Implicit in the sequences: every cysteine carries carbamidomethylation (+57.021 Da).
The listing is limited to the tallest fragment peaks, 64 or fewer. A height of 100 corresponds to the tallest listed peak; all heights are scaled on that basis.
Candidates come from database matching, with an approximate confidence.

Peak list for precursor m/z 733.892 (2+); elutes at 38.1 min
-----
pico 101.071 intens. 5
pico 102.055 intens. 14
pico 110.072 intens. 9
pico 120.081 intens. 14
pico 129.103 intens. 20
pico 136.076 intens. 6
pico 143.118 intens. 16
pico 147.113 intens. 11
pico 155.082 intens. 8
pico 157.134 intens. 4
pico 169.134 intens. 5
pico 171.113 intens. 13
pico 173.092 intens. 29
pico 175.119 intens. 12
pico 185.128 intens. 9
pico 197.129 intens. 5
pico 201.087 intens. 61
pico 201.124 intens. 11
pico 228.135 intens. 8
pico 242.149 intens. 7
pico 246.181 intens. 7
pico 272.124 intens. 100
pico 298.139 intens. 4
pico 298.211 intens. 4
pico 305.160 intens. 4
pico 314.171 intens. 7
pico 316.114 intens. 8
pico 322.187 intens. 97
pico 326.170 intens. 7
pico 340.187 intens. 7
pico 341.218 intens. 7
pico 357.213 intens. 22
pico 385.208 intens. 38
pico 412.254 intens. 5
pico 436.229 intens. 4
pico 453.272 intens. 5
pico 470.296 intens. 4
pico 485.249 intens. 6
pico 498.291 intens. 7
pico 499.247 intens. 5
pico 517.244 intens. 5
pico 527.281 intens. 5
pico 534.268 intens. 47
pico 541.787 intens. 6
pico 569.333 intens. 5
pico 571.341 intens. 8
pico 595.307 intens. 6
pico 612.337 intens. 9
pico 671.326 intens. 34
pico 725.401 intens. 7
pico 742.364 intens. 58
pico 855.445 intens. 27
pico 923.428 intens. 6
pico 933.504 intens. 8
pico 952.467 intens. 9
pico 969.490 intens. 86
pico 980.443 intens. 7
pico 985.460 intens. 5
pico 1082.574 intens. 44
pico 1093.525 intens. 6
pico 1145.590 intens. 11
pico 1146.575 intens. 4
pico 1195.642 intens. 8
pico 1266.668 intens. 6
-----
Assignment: AEALINIAHPDFR
Estimated probability: 0.99
Mods: none; Molecular formula: C66H103N19O19; Matched intensity: 78%; Bond coverage: 10 of 12; From protein: Butyryl-CoA:acetate CoA-transferase (ANACAC_01149, B0MC58); Taxon: Anaerostipes caccae; Residues whose order the peaks leave open: A1-E2, P10-D11
Fragment matches: 175.12: y1 | 322.19: y2 | 534.27: y4 | 671.33: y5 | 742.36: y6 | 855.45: y7 | 969.49: y8 | 485.25: y8++ | 1082.57: y9 | 541.79: y9++ | 201.09: b2 | 272.12: b3 | 385.21: b4 | 498.29: b5 | 612.34: b6 | 1145.59: b11 | 305.16: y2-NH3 | 517.24: y4-NH3 | 952.47: y8-NH3 | 595.31: b6-NH3 | 173.09: a2 | 357.21: a4 | 470.30: a5 | 157.13: int. AL-CO | 185.13: int. AL | 228.14: int. IN | 298.21: int. ALI | 314.17: int. EAL | 341.22: int. LIN | 412.25: int. ALIN | 436.23: int. NIAH | 102.06: imm(E) | 110.07: imm(H) | 120.08: imm(F)

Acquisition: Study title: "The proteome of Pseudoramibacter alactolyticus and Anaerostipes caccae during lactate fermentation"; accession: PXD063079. The study's record names Anaerostipes caccae and Pseudoramibacter alactolyticus. The sample: material: cells; time: mid-exponential phase. The proteins underwent trypsin digestion. Fragmentation was carried out by HCD, with Q Exactive as the instrument.